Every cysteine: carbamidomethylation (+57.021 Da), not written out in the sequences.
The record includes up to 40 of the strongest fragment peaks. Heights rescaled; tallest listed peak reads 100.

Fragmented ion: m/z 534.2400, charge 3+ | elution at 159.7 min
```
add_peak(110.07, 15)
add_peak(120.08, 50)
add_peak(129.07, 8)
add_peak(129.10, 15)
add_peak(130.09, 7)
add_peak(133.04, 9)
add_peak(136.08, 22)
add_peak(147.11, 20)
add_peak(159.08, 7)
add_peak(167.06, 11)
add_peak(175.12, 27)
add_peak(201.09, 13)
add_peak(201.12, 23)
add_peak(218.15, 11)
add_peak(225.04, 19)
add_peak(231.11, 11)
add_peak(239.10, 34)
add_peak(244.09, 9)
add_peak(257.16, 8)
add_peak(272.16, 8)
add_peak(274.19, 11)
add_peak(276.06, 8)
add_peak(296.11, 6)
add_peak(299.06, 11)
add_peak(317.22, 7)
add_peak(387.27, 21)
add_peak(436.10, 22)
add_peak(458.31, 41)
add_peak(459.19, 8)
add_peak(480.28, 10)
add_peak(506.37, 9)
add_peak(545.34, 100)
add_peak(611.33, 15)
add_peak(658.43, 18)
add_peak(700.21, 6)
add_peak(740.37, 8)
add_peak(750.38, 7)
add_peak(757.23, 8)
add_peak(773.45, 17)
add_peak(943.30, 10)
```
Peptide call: CDCYTGADLSALVR
Match confidence: firm, 99%
Modified residues: only the fixed ones
Molecular formula: C65H105N19O24S2
Theoretical neutral mass: 1599.7021 Da
Matched intensity: 57%
Cleavages seen: 11 of 13
Source protein: Nuclear valosin-containing protein-like (NVL, O15381)
Organism: Homo sapiens
Precursor neutral mass: 1599.698 Da
Explained peaks: 175.12 -> y1; 274.19 -> y2; 387.27 -> y3; 458.31 -> y4; 545.34 -> y5; 658.43 -> y6; 773.45 -> y7; 276.06 -> b2; 436.10 -> b3; 700.21 -> b5; 757.23 -> b6; 943.30 -> b8; 257.16 -> y2-NH3; 133.04 -> a1; 129.07 -> internal-GA; 159.08 -> internal-TG; 201.12 -> internal-LS; 244.09 -> internal-GAD; 272.16 -> internal-LSA; 136.08 -> imm(Y)

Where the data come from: Sample from Homo sapiens. Experimental condition: strain: HEK293T; material: cells; method: Q Exactive, data-dependent MS/MS. Cleavage enzyme: trypsin. Fragmented using HCD.